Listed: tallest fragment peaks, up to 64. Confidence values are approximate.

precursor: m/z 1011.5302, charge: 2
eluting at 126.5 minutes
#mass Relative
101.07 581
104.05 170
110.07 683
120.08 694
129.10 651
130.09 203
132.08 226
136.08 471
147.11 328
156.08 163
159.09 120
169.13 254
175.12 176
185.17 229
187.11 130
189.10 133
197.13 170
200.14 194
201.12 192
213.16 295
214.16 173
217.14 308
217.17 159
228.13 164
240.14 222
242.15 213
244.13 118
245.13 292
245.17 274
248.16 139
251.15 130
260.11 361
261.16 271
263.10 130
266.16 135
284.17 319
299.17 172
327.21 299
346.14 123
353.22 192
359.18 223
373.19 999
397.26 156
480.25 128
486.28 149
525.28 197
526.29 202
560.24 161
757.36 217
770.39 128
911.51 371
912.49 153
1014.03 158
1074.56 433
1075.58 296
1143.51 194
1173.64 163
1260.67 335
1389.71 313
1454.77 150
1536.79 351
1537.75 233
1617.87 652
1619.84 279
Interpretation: IMQLFESVYGNTIELHK
Estimated probability: 99%
Calculated mass: 2021.0292 Da
Share of listed intensity explained: 57%
Bonds covered: 12 of 16
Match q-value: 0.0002
Organism: Candida albicans
Observed mass: 2021.046 Da
Fragment ions: 101.07 imm(Q); 104.05 imm(M); 110.07 imm(H); 120.08 imm(F); 129.10 y1-18; 130.09 y1-17; 136.08 imm(Y); 147.11 y1; 187.11 int(SV); 214.16 int(QL-28); 217.14 a2; 242.15 int(QL); 245.13 b2; 251.15 int(LH); 260.11 int(MQ); 261.16 int(LF); 266.16 y2-18; 284.17 y2; 373.19 b3; 397.26 y3; 486.28 b4; 526.29 y4; 911.51 y8; 1074.56 y9; 1173.64 y10; 1260.67 y11; 1389.71 y12; 1536.79 y13

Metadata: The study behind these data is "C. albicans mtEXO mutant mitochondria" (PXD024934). The sample comes from Candida albicans. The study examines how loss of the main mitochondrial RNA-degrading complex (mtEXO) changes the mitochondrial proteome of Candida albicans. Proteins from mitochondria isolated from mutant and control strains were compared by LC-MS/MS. The sample: material: isolated mitochondria; extract: FASP trypsin digest. Proteins were subjected to digestion with trypsin. Which instrument and fragmentation? LTQ Orbitrap Elite and HCD.